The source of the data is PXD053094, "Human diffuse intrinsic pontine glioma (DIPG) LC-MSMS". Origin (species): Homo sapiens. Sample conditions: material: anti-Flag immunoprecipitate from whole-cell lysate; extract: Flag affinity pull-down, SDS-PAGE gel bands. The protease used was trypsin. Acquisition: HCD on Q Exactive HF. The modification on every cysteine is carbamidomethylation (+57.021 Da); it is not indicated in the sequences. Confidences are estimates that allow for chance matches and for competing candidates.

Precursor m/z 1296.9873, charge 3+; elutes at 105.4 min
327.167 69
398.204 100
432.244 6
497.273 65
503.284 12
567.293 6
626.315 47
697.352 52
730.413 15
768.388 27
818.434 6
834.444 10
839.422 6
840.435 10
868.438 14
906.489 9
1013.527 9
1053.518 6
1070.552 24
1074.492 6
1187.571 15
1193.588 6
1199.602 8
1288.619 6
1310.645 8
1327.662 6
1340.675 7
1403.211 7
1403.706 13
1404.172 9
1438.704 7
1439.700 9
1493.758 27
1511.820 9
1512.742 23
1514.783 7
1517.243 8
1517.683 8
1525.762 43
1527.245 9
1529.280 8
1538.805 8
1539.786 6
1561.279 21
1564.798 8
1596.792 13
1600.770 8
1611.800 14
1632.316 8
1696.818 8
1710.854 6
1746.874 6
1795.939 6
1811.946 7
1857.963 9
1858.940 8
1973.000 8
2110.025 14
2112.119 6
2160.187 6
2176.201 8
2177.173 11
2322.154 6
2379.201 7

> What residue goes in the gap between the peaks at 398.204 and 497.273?
The gap comes to 99.069. The residue that fits is valine (V), residue mass 99.068.

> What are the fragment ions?
y4 = 432.244, y5 +A = 503.284, y7 +QV = 730.413, y10 +PAD = 1013.527, y11 +G = 1070.552, y12 +E = 1199.602, y13 +Q = 1327.662, y15 +GQ = 1512.742, y16 +V = 1611.800, y17 +V = 1710.854, y18 +F = 1857.963, y20 +HD = 2110.025, y22 +LV = 2322.154, y23 +G = 2379.201, y27²⁺ = 1403.706, y29²⁺ +PM[+15.9949] = 1525.762, y30²⁺ +A = 1561.279, y31²⁺ +A = 1596.792, y32²⁺ +A = 1632.316, y33²⁺ +E = 1696.818, b4 = 327.167, b5 +A = 398.204, b6 +V = 497.273, b7 +E = 626.315, b8 +A = 697.352, b9 +A = 768.388, b10 +A = 839.422, b29²⁺ = 1438.704, y11-NH3 = 1053.518, y13-NH3 = 1310.645, y29-CH4SO²⁺ = 1493.758, y29-NH3²⁺ = 1517.243, y30-CH4SO²⁺ = 1529.280, y31-CH4SO²⁺ = 1564.798

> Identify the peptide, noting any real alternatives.
  [+42.0106]-AAAAAVEAAAPM[+15.9949]GALWGLVHDFVVGQQEGPADQVAADVK 0.99

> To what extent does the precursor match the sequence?
The m/z calculates to 1296.9790, so the error is +6.4 ppm.

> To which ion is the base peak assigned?
The peak at m/z 398.204 is b5: the first 5 residues (AAAAA), charge 1+.

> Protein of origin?
MMS19 nucleotide excision repair protein homolog (MMS19, Q96T76), residues 2 to 40.